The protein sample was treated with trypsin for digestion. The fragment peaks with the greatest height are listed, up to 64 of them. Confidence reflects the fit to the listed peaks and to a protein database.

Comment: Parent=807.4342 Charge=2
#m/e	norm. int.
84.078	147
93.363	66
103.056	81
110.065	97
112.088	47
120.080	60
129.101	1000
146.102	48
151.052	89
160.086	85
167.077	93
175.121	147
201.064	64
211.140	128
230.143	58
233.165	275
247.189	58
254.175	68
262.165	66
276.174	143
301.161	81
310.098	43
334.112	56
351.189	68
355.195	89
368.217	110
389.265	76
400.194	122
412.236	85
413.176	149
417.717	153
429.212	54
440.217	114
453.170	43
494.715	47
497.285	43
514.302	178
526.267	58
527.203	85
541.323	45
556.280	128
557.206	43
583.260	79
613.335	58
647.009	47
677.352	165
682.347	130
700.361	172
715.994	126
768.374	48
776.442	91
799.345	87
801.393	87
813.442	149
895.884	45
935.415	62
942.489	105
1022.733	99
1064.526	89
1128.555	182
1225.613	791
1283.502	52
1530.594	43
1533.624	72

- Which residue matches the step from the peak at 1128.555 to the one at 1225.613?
  Spacing 97.058 -> proline (P), residue mass 97.053.

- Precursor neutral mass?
  1612.854 Da, calculated as (m/z − 1.00728) × 2.

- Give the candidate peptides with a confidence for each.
  IFKPWEIADELPR [99%]

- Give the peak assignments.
  84.078 [imm(K-NH3)] | 112.088 [imm(R-NH3)] | 120.080 [imm(F)] | 175.121 [y1] | 233.165 [a2] | 368.217 [y3-NH3] | 389.265 [b3] | 412.236 [int KPW] | 413.176 [int PWE] | 429.212 [int WEI] | 497.285 [y4-NH3] | 514.302 [y4] | 526.267 [int PWEI] | 556.280 [y9-NH3^2+] | 613.335 [y10^2+] | 677.352 [y11^2+] | 682.347 [y6-H2O] | 700.361 [y6] | 813.442 [y7] | 942.489 [y8] | 1128.555 [y9] | 1225.613 [y10]

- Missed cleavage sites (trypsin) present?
  No.

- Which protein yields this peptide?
  Cytochrome b-c1 complex subunit 2, mitochondrial (552671, A0A7M7R8Q3), residues 139 to 151.

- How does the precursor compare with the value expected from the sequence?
  With a calculated m/z of 807.4379, the error comes to -4.6 ppm.

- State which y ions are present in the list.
  y1, y4, y6, y7, y8, y9, y10 and y11.